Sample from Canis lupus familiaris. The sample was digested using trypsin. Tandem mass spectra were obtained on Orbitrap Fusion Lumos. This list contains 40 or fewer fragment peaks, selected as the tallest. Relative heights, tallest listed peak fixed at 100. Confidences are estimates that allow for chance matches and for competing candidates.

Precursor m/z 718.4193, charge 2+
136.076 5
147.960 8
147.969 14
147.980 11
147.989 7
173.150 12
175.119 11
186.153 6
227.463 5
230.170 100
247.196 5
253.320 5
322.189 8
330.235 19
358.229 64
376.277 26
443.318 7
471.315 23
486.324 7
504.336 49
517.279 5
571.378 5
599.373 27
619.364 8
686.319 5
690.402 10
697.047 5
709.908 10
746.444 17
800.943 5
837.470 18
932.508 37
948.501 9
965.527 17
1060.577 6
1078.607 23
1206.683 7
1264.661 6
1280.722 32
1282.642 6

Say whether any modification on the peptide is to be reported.
Yes, it has a TMT 6/10/11-plex tag on the N-terminus and a TMT 6/10/11-plex tag on K8.

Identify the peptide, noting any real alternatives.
{"[+229.1629]-QIQFADQK[+229.1629]": 0.99}

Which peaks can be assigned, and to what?
tag ion 230.17
a1 330.24
b1 358.23
y1 376.28
a2 443.32
b2 471.32
y2-H2O 486.32
y2 504.34
a3 571.38
b3 599.37
y3 619.36
y4 690.40
precursor-NH3++ 709.91
b4 746.44
y5 837.47
b6 932.51
y6-NH3 948.50
y6 965.53
y7 1078.61

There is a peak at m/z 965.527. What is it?
mz=965.527; ion=y6; description=the last 6 residues (QFADQK), charge 1+

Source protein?
Adenosylhomocysteinase (AHCYL2, A0A8C0S5E5), residues 159 to 166.

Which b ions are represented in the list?
b1, b2, b3, b4 and b6.